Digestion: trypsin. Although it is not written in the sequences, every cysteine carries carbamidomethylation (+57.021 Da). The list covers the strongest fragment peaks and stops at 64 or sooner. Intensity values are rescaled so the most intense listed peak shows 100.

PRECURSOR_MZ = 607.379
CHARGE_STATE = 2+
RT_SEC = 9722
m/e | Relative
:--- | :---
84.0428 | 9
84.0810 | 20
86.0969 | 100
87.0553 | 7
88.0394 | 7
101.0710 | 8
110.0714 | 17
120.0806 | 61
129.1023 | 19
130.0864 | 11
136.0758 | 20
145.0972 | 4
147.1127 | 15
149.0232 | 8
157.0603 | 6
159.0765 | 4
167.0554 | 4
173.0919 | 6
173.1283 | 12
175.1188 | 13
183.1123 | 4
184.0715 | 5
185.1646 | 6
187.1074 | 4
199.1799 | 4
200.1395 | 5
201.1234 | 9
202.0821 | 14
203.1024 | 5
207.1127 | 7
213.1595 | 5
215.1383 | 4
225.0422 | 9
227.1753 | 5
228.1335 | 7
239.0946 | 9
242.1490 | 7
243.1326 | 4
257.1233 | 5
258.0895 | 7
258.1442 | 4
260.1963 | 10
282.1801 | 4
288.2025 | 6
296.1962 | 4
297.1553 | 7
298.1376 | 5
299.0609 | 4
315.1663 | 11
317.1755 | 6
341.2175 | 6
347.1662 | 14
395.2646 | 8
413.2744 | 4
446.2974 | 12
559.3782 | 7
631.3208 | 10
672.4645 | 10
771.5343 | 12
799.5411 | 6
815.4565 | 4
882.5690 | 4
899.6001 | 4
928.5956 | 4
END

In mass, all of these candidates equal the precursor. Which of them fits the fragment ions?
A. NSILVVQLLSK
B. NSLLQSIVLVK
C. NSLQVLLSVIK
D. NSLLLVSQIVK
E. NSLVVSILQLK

C; NSLQVLLSVIK.

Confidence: very high
Peak annotations: 84.0810 is Imm-K-NH3; 86.0969 is Imm-L/I; 87.0553 is a1+; 101.0710 is Imm-Q; 129.1023 is y1-H2O+; 130.0864 is y1-NH3+; 147.1127 is y1+; 184.0715 is b2-H2O+; 202.0821 is b2+; 260.1963 is y2+; 297.1553 is b3-H2O+; 298.1376 is b3-NH3+; 315.1663 is b3+; 341.2175 is int LQV; 413.2744 is int VLLS; 446.2974 is y4+; 559.3782 is y5+; 672.4645 is y6+; 771.5343 is y7+; 882.5690 is y8-NH3+; 899.6001 is y8+